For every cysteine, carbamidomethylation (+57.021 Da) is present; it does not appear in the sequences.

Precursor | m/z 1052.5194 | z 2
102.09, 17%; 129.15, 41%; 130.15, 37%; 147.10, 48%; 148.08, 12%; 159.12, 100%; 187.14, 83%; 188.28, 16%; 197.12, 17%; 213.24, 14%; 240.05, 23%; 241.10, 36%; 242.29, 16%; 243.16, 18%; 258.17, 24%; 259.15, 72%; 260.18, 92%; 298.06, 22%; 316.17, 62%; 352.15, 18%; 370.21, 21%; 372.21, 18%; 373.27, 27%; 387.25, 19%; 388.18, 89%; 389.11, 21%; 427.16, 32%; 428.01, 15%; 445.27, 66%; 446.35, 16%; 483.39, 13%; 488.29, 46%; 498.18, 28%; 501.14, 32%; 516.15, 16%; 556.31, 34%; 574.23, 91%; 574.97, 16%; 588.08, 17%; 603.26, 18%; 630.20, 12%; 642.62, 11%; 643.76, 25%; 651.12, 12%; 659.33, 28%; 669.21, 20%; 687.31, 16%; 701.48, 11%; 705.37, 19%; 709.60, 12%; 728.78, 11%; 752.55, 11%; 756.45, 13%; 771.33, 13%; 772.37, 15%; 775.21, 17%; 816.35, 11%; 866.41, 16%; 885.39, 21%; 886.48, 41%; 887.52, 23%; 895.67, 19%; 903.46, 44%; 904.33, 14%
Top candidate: SVEEEIEQEKQATDDIIK
Conf.: 99%
Other candidates: none
Elemental formula: C88H146N22O37
Share of listed intensity explained: 51%
Precursor neutral mass: 2103.024 Da
Marked peaks: [(159.12, "a2"), (260.18, "y2"), (574.23, "b5"), (187.14, "b2"), (445.27, "b4"), (316.17, "b3"), (147.10, "y1"), (488.29, "y4"), (903.46, "y8"), (129.15, "y1-H2O"), (556.31, "b5-H2O"), (427.16, "b4-H2O"), (659.33, "a6"), (373.27, "y3"), (298.06, "b3-H2O"), (669.21, "b6-H2O"), (243.16, "y2-NH3"), (603.26, "y5"), (687.31, "b6"), (446.35, "b4 isotope"), (904.33, "y8 isotope"), (709.60, "y12^2+"), (816.35, "b7")]

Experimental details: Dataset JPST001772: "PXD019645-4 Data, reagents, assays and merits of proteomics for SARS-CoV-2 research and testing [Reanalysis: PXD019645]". Peptides were generated by digestion with trypsin. MS used: Orbitrap Fusion Lumos. MS2 resolution: low (0.5 m/z tolerance).